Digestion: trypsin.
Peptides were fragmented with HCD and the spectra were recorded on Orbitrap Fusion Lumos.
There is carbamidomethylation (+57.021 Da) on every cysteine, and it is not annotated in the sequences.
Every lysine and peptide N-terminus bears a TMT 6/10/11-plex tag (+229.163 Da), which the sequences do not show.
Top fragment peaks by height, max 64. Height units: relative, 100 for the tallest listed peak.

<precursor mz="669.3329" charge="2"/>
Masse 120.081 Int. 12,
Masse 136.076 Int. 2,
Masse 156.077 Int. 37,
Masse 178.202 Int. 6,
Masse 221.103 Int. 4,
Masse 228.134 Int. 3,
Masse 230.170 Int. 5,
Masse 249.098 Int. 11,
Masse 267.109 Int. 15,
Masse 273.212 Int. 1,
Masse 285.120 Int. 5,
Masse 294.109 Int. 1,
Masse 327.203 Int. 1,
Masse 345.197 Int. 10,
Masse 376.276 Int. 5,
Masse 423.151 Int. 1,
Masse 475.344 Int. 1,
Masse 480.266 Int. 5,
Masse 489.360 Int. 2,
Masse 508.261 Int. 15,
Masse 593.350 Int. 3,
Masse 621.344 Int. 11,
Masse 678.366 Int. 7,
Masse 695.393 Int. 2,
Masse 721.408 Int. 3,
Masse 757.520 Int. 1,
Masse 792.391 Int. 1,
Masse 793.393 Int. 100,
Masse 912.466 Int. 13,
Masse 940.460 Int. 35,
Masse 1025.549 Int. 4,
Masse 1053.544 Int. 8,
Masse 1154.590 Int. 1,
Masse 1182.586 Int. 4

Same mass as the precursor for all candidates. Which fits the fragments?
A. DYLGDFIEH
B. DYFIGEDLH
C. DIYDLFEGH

(A)
Tally of matched b and y ions: 10 for A, 4 for B and 4 for C.

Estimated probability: 99%
Peak annotations:
* 120.081 = imm. F
* 136.076 = imm. Y
* 156.077 = y1+
* 230.170 = tag ion
* 267.109 = y2-H2O+
* 285.120 = y2+
* 345.197 = b1+
* 480.266 = a2+
* 508.261 = b2+
* 593.350 = a3+
* 621.344 = b3+
* 678.366 = b4+
* 793.393 = b5+
* 912.466 = a6+
* 940.460 = b6+
* 1025.549 = a7+
* 1053.544 = b7+
* 1154.590 = a8+
* 1182.586 = b8+